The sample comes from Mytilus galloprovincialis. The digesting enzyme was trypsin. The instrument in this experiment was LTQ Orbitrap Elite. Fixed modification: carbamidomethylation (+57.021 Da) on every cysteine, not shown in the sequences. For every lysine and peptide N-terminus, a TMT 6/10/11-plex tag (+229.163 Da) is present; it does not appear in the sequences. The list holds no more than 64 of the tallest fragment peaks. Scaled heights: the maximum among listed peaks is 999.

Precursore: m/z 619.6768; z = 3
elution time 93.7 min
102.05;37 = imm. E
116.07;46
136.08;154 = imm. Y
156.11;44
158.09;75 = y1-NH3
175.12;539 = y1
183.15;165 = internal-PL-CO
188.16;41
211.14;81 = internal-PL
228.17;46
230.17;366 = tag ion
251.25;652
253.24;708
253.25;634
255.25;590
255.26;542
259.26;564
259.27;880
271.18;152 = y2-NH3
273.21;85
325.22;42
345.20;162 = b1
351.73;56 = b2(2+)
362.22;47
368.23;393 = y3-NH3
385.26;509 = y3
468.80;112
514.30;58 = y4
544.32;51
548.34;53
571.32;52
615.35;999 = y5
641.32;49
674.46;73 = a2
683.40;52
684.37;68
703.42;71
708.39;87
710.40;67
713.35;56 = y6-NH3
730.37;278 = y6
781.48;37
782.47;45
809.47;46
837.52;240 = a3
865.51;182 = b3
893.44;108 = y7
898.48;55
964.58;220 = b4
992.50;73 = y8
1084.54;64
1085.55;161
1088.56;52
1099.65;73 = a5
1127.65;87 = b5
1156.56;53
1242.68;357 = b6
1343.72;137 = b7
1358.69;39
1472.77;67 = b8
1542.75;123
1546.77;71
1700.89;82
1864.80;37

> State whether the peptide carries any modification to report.
The answer is yes: deamidation on N6.

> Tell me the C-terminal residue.
Arginine, R.

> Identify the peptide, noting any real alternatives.
DKYVYN(deam)TEPLR
Est. probability: 0.99

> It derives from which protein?
Vitellogenin (MGAL_10B083961, A0A8B6F3S5), residues 476 to 486.

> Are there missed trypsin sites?
1 skipped, after K2.

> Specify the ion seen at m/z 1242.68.
At m/z 1242.68 the ion is b6, which denotes the first 6 residues (DKYVYN), charge 1+.

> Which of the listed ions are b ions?
b1, b2, b3, b4, b5, b6, b7 and b8.